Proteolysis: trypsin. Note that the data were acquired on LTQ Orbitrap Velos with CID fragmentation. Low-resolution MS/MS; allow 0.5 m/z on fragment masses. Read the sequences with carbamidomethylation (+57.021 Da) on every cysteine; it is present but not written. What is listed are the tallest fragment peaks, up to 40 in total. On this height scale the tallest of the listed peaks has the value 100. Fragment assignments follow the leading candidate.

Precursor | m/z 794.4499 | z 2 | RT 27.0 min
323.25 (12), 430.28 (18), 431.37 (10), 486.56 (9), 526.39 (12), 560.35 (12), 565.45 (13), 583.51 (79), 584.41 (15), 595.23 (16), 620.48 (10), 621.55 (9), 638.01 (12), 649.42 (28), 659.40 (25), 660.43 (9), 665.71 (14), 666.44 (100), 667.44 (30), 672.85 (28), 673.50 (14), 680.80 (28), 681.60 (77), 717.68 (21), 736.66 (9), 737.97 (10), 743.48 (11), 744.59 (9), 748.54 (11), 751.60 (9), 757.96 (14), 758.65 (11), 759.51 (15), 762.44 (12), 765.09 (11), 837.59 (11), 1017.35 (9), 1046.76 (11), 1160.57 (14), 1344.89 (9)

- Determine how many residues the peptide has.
  Residue count: 14.

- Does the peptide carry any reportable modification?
  Yes, namely a heavy SILAC label on K9 and a heavy SILAC label on K14.

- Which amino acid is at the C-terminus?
  K, lysine.

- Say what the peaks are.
  323.25 [y3 +GLK(+6.02)] | 486.56 [y4 +Y] | 583.51 [y5 +P] | 717.68 [y6 +K(+6.02)] | 1046.76 [y9 +NSQ] | 1160.57 [y10 +N] | 638.01 [y11²⁺ +N] | 681.60 [y12²⁺ +S] | 737.97 [y13²⁺ +I] | 743.48 [b7] | 565.45 [y5-H2O] | 584.41 [y5 M+1]

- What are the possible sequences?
  LISNNNSQK(+6.02)PYGLK(+6.02) (99%)